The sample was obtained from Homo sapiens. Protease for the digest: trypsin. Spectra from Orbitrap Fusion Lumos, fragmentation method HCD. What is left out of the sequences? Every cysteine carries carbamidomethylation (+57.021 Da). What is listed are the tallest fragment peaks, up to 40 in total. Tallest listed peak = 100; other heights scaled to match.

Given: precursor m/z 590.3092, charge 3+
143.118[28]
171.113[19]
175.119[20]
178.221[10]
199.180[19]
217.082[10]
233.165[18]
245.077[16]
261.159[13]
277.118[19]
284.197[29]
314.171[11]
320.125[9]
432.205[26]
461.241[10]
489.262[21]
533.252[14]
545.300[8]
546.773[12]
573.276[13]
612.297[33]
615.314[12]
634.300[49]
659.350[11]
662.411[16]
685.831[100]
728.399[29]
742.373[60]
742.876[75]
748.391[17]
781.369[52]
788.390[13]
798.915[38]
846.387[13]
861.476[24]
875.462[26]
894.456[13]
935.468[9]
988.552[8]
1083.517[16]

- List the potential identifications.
    PSLYPGLFLFTTPCR: 99%

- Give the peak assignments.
  175.12 is y1 | 432.21 is y3 | 461.24 is b4 | 533.25 is y4 | 615.31 is b6 | 634.30 is y5 | 728.40 is b7 | 781.37 is y6 | 875.46 is b8 | 894.46 is y7 | 988.55 is b9

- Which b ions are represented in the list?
  b4, b6, b7, b8 and b9.